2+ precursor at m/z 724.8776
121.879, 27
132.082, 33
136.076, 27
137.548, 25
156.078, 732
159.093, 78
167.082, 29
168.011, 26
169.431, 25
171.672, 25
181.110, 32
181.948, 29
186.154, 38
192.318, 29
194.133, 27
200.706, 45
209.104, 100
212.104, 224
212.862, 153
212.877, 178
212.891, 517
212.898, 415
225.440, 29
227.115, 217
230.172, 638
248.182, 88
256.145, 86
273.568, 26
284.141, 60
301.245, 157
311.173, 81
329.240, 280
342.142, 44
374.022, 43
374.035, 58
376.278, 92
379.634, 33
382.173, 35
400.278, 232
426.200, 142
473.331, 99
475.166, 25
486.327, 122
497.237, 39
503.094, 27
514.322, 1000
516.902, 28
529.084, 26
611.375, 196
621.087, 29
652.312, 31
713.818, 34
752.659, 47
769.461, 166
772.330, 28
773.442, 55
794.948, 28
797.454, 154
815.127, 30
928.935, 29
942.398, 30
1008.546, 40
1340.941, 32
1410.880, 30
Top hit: [TMT6plex]-VANPWPNVDAH, 0.99
Calculated mass: 1447.7411 Da | Mass error: -0.3 ppm | Backbone bonds with an ion: 9 of 10 | Source protein: Citrate synthase (A0A289YR80) | Precursor neutral mass: 1447.741 Da | Order taken from the database: P6-N7
Peaks accounted for: y1 at 156.08 | immonium W at 159.09 | y2-H2O at 209.10 | internal NP at 212.10 | y2 at 227.12 | tag ion at 230.17 | internal PW-CO at 256.15 | internal PW at 284.14 | a1 at 301.25 | internal PNV at 311.17 | b1 at 329.24 | y3 at 342.14 | b2 at 400.28 | internal PNVD at 426.20 | a3 at 486.33 | internal PNVDA at 497.24 | b3 at 514.32 | b4 at 611.38 | y6 at 652.31 | a5 at 769.46 | b5 at 797.45 | b7 at 1008.55

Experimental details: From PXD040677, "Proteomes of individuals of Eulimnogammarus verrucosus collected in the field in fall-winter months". The sample analysed here came from Eulimnogammarus verrucosus. Conditions of this sample: material: whole body; setting: lake littoral, field collected. For digestion, trypsin was used. Source instrument: Q Exactive HF. Fragment peaks have been charge-reduced to 1+ wherever their charge could be determined.